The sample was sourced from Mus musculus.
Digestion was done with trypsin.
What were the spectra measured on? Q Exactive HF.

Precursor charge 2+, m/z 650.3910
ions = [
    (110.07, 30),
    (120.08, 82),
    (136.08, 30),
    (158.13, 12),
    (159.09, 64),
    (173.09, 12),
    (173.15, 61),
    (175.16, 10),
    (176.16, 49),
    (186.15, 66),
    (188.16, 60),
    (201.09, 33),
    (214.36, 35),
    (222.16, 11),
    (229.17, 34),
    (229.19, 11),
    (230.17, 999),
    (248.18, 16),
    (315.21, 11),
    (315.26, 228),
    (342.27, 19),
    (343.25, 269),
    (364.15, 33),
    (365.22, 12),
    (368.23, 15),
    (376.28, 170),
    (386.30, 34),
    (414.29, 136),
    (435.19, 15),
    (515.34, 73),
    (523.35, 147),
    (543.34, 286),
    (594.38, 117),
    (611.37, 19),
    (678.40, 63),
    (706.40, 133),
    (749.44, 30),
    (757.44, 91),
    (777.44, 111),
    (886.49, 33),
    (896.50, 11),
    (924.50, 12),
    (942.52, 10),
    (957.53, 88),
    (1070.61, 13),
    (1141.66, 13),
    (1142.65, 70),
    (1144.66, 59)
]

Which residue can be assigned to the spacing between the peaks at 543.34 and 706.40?
Observed 163.06, residue mass 163.06, matched to tyrosine (Y).

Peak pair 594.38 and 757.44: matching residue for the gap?
Between the peaks lies a gap of 163.06, matching tyrosine (Y), for which the residue mass is 163.06.

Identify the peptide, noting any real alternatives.
(+229.16)-IAEYAFK(+229.16) 0.99

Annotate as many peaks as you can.
m/z 120.08: imm(F)
m/z 136.08: imm(Y)
m/z 173.09: int. AE-CO
m/z 201.09: int. AE
m/z 230.17: whole tag
m/z 315.26: a1
m/z 343.25: b1
m/z 364.15: int. AEY
m/z 376.28: y1
m/z 386.30: a2
m/z 414.29: b2
m/z 435.19: int. AEYA
m/z 515.34: a3
m/z 523.35: y2
m/z 543.34: b3
m/z 594.38: y3
m/z 678.40: a4
m/z 706.40: b4
m/z 749.44: a5
m/z 757.44: y4
m/z 777.44: b5
m/z 886.49: y5
m/z 896.50: a6
m/z 924.50: b6
m/z 957.53: y6

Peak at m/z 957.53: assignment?
The ion observed at m/z 957.53 is y6. It represents the last 6 residues (AEYAFK), charge 1+.

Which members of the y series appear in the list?
y1, y2, y3, y4, y5 and y6.

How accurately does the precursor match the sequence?
Calculated m/z: 650.3893; error: +2.6 ppm.

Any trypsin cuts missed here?
None present.